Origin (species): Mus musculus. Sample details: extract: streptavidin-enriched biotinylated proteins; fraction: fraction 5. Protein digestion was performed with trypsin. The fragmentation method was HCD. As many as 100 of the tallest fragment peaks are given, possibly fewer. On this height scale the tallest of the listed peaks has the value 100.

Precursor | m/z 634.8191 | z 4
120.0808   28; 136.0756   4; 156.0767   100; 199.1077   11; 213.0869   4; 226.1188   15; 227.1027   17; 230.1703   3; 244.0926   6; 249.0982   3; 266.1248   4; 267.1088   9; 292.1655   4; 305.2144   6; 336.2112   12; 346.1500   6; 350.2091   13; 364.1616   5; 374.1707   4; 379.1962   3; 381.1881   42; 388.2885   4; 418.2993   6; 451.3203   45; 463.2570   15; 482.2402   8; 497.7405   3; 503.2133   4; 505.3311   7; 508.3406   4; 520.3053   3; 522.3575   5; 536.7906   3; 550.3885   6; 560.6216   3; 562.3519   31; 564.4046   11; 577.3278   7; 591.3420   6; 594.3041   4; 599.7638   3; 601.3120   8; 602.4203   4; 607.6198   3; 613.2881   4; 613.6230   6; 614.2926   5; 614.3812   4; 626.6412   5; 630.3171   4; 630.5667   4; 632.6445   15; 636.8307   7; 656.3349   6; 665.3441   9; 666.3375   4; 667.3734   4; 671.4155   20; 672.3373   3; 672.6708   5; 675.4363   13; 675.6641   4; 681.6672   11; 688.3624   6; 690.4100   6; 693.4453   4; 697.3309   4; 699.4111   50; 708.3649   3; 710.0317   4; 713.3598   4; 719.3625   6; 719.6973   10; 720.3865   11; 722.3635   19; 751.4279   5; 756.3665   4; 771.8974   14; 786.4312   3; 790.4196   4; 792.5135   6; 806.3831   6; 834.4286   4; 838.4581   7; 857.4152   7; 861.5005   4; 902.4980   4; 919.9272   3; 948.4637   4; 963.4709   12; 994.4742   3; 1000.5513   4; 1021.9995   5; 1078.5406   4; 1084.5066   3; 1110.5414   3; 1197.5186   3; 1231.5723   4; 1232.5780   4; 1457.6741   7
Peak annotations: {"156.0767": "y1 +H", "381.1881": "y3 +PQ", "756.3665": "y6 +DFI", "857.4152": "y7 +T", "994.4742": "y8 +H", "497.7405": "y8++", "806.3831": "y14++", "613.2881": "y16+++ +PE", "418.2993": "b1 +[+304.2071]-L", "505.3311": "b2 +S", "562.3519": "b3 +G", "699.4111": "b4 +H", "350.2091": "b4++", "463.2570": "b6++ +PE", "536.7906": "b7++ +F", "601.3120": "b8++ +E", "636.8307": "b9++ +A", "665.3441": "b10++ +G", "722.3635": "b11++ +N", "771.8974": "b12++ +V", "560.6216": "b13+++ +H", "594.3041": "b14+++ +T", "948.4637": "b15++ +D", "632.6445": "b15+++", "1021.9995": "b16++ +F", "681.6672": "b16+++", "1078.5406": "b17++ +I", "719.3625": "b17+++", "266.1248": "y2-H2O", "267.1088": "y2-NH3", "364.1616": "y3-NH3", "656.3349": "b10-H2O++", "713.3598": "b11-H2O++", "671.4155": "a4", "630.3171": "p-H2O++++", "630.5667": "p-NH3++++", "199.1077": "int. PE-CO", "226.1188": "int. PQ", "227.1027": "int. PE", "374.1707": "int. PEF", "503.2133": "int. PEFE", "120.0808": "imm(F)", "305.2144": "cleaved tag", "613.6230": "y16+++ iso1", "719.6973": "b17+++ iso1"}
Likeliest peptide: [+304.2071]-LSGHPEFEAGNVHTDFIPQH
How sure: firm, 99%
Close rivals: none close
Modified residues: a TMTpro tag on the N-terminus
Molecular formula: C108[13C]7H167N29[15N]2O34
Monoisotopic mass: 2535.2467 Da
Intensity explained: 64%
Organism: Mus musculus
Specificity: one end was not made by the enzyme
Stretches of unproven order: P5-E6, P18-Q19